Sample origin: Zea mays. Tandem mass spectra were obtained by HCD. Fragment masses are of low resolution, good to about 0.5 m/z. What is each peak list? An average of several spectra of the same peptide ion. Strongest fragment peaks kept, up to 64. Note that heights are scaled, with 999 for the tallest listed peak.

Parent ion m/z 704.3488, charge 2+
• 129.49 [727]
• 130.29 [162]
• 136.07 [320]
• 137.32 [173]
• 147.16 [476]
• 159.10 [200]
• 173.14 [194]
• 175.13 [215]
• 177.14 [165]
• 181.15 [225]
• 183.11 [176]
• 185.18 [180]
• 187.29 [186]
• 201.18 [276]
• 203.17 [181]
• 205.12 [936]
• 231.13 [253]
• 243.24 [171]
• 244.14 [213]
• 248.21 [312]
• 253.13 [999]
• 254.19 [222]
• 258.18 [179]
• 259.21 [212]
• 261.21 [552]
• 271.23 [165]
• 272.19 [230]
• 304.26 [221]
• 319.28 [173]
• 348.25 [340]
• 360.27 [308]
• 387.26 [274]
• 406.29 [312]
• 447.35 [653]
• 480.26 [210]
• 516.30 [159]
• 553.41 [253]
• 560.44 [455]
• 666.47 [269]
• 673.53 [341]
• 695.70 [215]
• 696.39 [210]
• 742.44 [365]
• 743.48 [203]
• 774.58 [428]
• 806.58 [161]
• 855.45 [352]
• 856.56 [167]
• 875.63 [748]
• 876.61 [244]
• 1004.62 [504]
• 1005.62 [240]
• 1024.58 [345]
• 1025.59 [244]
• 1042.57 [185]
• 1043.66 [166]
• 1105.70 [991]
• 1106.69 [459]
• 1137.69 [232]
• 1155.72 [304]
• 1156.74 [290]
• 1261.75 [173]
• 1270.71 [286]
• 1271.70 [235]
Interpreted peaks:
m/z 147.16: y1
m/z 248.21: y2
m/z 319.28: y3
m/z 406.29: y4
m/z 553.41: y5
m/z 666.47: y6
m/z 1042.57: y9
m/z 1155.72: y10
m/z 1270.71: y11
m/z 253.13: b2
m/z 480.26: b4
m/z 742.44: b6
m/z 855.45: b7
m/z 1261.75: b11
m/z 231.13: y2-NH3
m/z 1137.69: y10-H2O
m/z 348.25: b3-H2O
m/z 695.70: precursor-H2O²⁺
m/z 743.48: b6+i
m/z 856.56: b7+i
m/z 1271.70: y11+i
Putative peptide: HDLNFDLFSATK
Conf.: very strong
Other contenders: n/a
PTMs: none
Molecular formula: C64H94N16O20
Calculated monoisotopic mass: 1406.6830 Da
Matched intensity: 32%
Cleavages seen: 10 of 11
Stretches of unproven order: F5-D6